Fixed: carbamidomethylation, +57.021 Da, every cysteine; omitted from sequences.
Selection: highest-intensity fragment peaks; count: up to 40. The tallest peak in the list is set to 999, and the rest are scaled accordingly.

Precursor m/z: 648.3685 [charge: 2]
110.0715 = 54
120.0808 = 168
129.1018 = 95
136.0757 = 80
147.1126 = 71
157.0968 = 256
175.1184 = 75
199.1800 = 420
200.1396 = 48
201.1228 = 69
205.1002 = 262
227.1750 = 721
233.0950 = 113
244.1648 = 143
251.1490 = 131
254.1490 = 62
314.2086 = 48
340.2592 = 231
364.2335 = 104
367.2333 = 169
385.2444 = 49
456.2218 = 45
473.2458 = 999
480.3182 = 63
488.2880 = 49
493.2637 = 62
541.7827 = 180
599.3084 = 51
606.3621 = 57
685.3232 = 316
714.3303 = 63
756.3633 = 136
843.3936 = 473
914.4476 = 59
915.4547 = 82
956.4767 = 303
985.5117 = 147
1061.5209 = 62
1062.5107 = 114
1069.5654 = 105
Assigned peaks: 175.1184 y1 +R, 473.2458 y4 +PSN, 685.3232 y6 +PD, 756.3633 y7 +A, 843.3936 y8 +S, 956.4767 y9 +I, 1069.5654 y10 +I, 227.1750 b2 +LL, 340.2592 b3 +I, 456.2218 y4-NH3, 199.1800 a2, 201.1228 int. IS, 314.2086 int. IIS, 385.2444 int. IISA
Putative IDs:
  LLIISAPDPSNR (confidence 99%)
PTMs: none; Cleavages seen: 7 of 11; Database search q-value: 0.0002
Probable second peptide in the scan: LHIIEVGTPPTGNQPFPK [z=3] - 147.1126 y1, 244.1648 y2, 251.1490 b2, 364.2335 b3, 488.2880 y4, 606.3621 b5, 985.5117 y9

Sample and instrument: Source organism: Homo sapiens. Experimental condition: material: dermis (de-epithelialized skin); extract: 0.5 M sodium chloride (loosely bound ECM fraction). The proteins had been digested by trypsin. MS used: Q Exactive.